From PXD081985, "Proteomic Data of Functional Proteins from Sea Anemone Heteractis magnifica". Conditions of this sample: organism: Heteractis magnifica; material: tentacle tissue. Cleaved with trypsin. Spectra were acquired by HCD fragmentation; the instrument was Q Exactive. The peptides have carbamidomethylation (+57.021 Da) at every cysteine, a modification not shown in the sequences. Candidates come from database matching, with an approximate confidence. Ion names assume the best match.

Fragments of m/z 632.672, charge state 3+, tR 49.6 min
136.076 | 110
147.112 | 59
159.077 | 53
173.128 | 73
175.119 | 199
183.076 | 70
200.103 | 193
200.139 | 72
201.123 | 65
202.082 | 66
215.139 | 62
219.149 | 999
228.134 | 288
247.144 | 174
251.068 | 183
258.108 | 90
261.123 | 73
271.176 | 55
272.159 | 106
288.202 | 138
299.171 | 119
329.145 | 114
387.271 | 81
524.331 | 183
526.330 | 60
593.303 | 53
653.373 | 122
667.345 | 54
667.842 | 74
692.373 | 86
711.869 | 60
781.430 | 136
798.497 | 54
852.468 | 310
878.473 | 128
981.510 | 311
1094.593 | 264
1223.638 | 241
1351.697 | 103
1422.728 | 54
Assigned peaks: 175.119 is y1, 288.202 is y2, 387.271 is y3, 524.331 is y4, 653.373 is y5, 781.430 is y6, 852.468 is y7, 981.510 is y8, 1094.593 is y9, 1223.638 is y10, 1351.697 is y11, 1422.728 is y12, 711.869 is y12^2+, 247.144 is b2, 271.176 is y2-NH3, 667.345 is y11-H2O^2+, 667.842 is y11-NH3^2+, 219.149 is a2, 200.103 is AQ internal, 228.134 is GGI internal, 258.108 is QE internal, 299.171 is GGIA internal, 329.145 is AQE internal
Hits:
* FVGGIAQELEAQEHVLR (prob. 99%)
PTMs: none
Molecular formula: C84H134N24O26
Explained intensity: 76%
Precursor neutral mass: 1894.994 Da
Residues the ladder does not order: F1-V2, G3-I5